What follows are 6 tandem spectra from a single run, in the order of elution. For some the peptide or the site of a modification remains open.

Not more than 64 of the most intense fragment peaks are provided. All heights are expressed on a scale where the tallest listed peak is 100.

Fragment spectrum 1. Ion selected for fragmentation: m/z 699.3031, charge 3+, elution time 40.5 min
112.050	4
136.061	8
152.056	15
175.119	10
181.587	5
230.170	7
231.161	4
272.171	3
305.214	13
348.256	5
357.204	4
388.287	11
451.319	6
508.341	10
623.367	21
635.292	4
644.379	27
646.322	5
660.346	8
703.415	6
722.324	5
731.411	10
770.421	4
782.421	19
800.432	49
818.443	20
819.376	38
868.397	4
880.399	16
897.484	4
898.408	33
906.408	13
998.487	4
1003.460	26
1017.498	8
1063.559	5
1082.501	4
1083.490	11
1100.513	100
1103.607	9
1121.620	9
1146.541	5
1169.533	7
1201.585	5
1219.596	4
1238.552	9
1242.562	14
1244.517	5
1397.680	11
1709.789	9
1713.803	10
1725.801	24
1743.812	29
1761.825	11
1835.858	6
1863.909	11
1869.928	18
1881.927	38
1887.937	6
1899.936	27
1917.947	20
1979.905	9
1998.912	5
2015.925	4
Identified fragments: y1 = 175.119, y5 = 635.292, y6 = 722.324, y7 = 819.376, y8 = 906.408, y9 = 1003.460, y10 = 1100.513, b1^2 = 231.161, y10-H2O = 1082.501, y10-NH3 = 1083.490, y11-H3PO4 = 1169.533, b3-H3PO4 = 644.379, b4-H3PO4 = 731.411, b5-H3PO4 = 898.408, cleaved tag = 305.214
Shortlist:
1. (tmtpro)-RNS(ph)SS(ph)PPSPSSMNQR, 50%
2. (tmtpro)-RNSS(ph)S(ph)PPSPSSMNQR, 50%
Too few site-determining ions to place the modification firmly.

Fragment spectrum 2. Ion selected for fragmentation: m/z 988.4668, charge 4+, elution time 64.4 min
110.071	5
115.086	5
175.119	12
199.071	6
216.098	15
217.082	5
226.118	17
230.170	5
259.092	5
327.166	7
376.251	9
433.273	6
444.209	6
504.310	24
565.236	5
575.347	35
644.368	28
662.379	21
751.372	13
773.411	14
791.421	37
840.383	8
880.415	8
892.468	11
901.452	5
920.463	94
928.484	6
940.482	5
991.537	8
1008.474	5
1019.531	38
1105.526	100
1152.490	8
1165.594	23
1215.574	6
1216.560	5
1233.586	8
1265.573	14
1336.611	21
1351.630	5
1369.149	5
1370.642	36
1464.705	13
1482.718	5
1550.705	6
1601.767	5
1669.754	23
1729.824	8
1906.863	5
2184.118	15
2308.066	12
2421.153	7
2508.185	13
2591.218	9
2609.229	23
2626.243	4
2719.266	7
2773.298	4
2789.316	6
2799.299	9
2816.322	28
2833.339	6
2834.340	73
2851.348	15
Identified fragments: y1 = 175.119, y3^2 = 226.118, y6 = 751.372, y7 = 880.415, y8 = 1008.474, y9 = 1105.526, y10 = 1233.586, y11 = 1370.642, y14 = 1669.754, b1 = 376.251, b2 = 433.273, b3 = 504.310, b4 = 575.347, b5 = 662.379, b6 = 791.421, b7 = 920.463, b8 = 1019.531, b32^3 = 1216.560, y10-H2O = 1215.574, y17-H2O = 1906.863, y21-H2O = 2308.066, y22-H2O = 2421.153, y23-H3PO4 = 2508.185, y24-H3PO4 = 2609.229, y25-H3PO4^2 = 1369.149, y26-H3PO4 = 2834.340, b5-H2O = 644.368, b6-H2O = 773.411, b20-H3PO4 = 2184.118, a7 = 892.468, a8 = 991.537, int SE-H2O = 199.071, int SE = 217.082, int EE = 259.092, int PQT = 327.166, int PSDHQ = 565.236, H immonium = 110.071
Shortlist:
1. (tmtpro)-AGAASEEVPQTS(ph)LSSARPGTPSDHQPQEATQFER, 50%
2. (tmtpro)-AGAASEEVPQTSLSSARPGT(ph)PSDHQPQEATQFER, 30%
3. (tmtpro)-AGAASEEVPQT(ph)SLSSARPGTPSDHQPQEATQFER, 15%
Too few site-determining ions to place the modification firmly.

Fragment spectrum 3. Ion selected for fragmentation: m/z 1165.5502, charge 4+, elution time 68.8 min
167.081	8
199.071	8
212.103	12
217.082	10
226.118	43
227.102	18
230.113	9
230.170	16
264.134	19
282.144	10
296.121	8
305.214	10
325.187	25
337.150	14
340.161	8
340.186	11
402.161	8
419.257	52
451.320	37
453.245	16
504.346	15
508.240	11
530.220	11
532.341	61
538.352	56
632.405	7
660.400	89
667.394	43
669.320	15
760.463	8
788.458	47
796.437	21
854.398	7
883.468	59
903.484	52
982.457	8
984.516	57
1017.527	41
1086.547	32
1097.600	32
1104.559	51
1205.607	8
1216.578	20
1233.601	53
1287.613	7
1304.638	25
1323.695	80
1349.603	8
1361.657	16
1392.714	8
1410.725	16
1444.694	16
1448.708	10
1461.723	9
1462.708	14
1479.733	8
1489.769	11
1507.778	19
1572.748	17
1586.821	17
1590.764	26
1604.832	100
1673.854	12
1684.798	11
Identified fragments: y1 = 451.320, y2 = 538.352, y3 = 667.394, y4 = 796.437, y5 = 883.468, y6 = 984.516, y7 = 1097.600, y9 = 1323.695, y10 = 1410.725, y11 = 1507.778, y12 = 1604.832, b1 = 419.257, b2 = 532.341, b3 = 660.400, b4 = 788.458, b5 = 903.484, b6 = 1017.527, b7 = 1104.559, b8 = 1233.601, b9 = 1304.638, b10 = 1361.657, b11 = 1462.708, b12 = 1590.764, y10-H2O = 1392.714, y11-H2O = 1489.769, y12-H2O = 1586.821, y13-H3PO4 = 1673.854, b7-H2O = 1086.547, b8-NH3 = 1216.578, b9-NH3 = 1287.613, b11-H2O = 1444.694, b12-H2O = 1572.748, a2 = 504.346, a3 = 632.405, a4 = 760.463, a8 = 1205.607, int SE-H2O = 199.071, int TQ-H2O = 212.103, int SE = 217.082, int QP = 226.118, int PE = 227.102, int TQ = 230.113, int PPS-H2O = 264.134, int PPS = 282.144, int PQV = 325.187, int PEL = 340.186, int NSEA = 402.161, int QPQV = 453.245, int PPSPE = 508.240, int PQVQTD = 669.320, cleaved tag = 305.214
Shortlist:
1. (tmtpro)-NIQQDNSEAGTQPQVQTDGQQTSQS(ph)PPSPELTSEESK(tmtpro), 65%
2. (tmtpro)-NIQQDNSEAGTQPQVQTDGQQTS(ph)QSPPSPELTSEESK(tmtpro), 15%
3. (tmtpro)-NIQQDNSEAGTQPQVQT(ph)DGQQTSQSPPSPELTSEESK(tmtpro), 10%
4. (tmtpro)-NIQQDNSEAGTQPQVQTDGQQT(ph)SQSPPSPELTSEESK(tmtpro), 10%
Too few site-determining ions to place the modification firmly.

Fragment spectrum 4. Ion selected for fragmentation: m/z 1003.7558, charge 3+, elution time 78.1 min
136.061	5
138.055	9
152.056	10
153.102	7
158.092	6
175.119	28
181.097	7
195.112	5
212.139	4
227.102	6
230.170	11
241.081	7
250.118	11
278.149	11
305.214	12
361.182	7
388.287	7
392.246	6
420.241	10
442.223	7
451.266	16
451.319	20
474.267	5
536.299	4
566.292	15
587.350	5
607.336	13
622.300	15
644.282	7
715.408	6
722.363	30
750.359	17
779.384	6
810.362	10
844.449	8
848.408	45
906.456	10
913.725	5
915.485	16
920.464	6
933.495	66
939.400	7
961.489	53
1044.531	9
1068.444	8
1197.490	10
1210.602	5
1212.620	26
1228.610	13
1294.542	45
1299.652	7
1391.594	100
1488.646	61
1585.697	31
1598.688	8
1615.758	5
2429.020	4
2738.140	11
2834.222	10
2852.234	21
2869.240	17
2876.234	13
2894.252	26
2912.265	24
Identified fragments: y1 = 175.119, y3 = 451.266, y4 = 566.292, y6 = 810.362, y7 = 939.400, y8 = 1068.444, y9 = 1197.490, y10 = 1294.542, y11 = 1391.594, y12 = 1488.646, y13 = 1585.697, b1 = 392.246, b3 = 536.299, b4 = 607.336, b5 = 722.363, b6 = 779.384, y1-NH3 = 158.092, b7-H3PO4 = 848.408, b8-H3PO4 = 961.489, int PP = 195.112, int PE = 227.102, cleaved tag = 305.214
Shortlist:
1. (tmtpro)-SSGADGS(ph)LPST(ph)PPPPEEEEDDLYR, 65%
2. (tmtpro)-SSGADGS(ph)LPS(ph)TPPPPEEEEDDLYR, 30%
Too few site-determining ions to place the modification firmly.

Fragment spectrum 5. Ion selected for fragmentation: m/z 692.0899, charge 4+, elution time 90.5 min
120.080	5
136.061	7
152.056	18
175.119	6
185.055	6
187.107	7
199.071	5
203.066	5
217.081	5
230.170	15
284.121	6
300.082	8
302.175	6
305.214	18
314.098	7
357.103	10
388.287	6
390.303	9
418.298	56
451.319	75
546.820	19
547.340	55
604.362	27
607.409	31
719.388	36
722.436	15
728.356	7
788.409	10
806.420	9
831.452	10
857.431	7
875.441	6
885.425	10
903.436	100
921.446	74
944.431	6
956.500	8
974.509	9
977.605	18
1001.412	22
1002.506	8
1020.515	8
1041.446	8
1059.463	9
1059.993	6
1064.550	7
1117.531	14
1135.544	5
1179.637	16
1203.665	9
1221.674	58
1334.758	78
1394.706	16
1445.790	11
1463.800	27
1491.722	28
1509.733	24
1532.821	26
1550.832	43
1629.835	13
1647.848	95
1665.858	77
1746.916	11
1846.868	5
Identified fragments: y1 = 451.319, y3 = 607.409, y4 = 722.436, y6 = 977.605, y7^2 = 546.820, y8 = 1221.674, y9 = 1334.758, y10 = 1463.800, b1 = 418.298, b2 = 547.340, b3 = 604.362, b4 = 719.388, b5 = 806.420, b6 = 921.446, b7 = 1020.515, b8 = 1135.544, y8-H2O = 1203.665, y10-H2O = 1445.790, y11-H3PO4 = 1532.821, y12-H3PO4 = 1647.848, y13-H3PO4 = 1746.916, b5-H2O = 788.409, b6-H2O = 903.436, b7-H2O = 1002.506, b8-H2O = 1117.531, b14-H3PO4 = 1846.868, a1 = 390.303, int DS-H2O = 185.055, int DS = 203.066, cleaved tag = 305.214
Shortlist:
1. (tmtpro)-LEGDSDVDS(ph)ELEDRVDGVK(tmtpro), 99%
Elemental formula: C100[13C]14H188N25[15N]4O47P

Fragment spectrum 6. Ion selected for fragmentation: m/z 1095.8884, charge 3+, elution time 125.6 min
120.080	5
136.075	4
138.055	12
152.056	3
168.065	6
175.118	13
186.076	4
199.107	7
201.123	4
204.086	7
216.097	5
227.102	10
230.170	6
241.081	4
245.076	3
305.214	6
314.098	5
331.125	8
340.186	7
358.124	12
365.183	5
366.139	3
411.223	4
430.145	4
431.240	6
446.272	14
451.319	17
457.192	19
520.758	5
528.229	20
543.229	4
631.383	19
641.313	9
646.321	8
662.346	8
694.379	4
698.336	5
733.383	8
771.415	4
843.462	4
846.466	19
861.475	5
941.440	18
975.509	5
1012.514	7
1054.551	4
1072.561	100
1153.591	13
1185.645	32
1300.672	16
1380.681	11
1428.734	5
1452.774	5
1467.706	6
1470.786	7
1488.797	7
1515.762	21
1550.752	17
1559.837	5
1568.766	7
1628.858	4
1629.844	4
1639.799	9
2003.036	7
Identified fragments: y1 = 175.118, y4 = 446.272, y6 = 662.346, y7 = 733.383, y8 = 846.466, y9 = 975.509, y10 = 1072.561, y11 = 1185.645, y12 = 1300.672, y13 = 1428.734, y14 = 1515.762, y15 = 1628.858, b3^2 = 365.183, b5 = 941.440, b6^2 = 520.758, b7 = 1153.591, y10-H2O = 1054.551, b3-H3PO4 = 631.383, b5-H3PO4 = 843.462, b10-H2O = 1380.681, b11-H2O = 1467.706, b11-H3PO4^2 = 694.379, b12-H3PO4 = 1488.797, b12-H2O = 1568.766, b13-H3PO4 = 1559.837, b13-H2O = 1639.799, b17-H3PO4 = 2003.036, int PE-CO = 199.107, int IS = 201.123, int SQ = 216.097, int PE = 227.102, int SQD = 331.125, int IPE = 340.186, int PEIA = 411.223, cleaved tag = 305.214
Shortlist:
1. (tmtpro)-TRS(ph)PDVISSASTALSQDIPEIASEALSR, 90%
2. (tmtpro)-T(ph)RSPDVISSASTALSQDIPEIASEALSR, 5%
Too few site-determining ions to place the modification firmly.
Elemental formula: C129[13C]7H231N36[15N]2O53P

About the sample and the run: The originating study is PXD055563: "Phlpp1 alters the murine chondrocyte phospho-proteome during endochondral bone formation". The biological material was derived from Mus musculus. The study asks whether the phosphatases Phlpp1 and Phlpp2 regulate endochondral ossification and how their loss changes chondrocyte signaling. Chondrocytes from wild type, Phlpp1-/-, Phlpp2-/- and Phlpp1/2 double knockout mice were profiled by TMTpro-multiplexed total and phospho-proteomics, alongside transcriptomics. Sample details: material: chondrocytes; extract: phosphopeptide enriched (Fe-NTA); fraction: 07. The protein sample was treated with trypsin for digestion. Instrument | Orbitrap Fusion Lumos.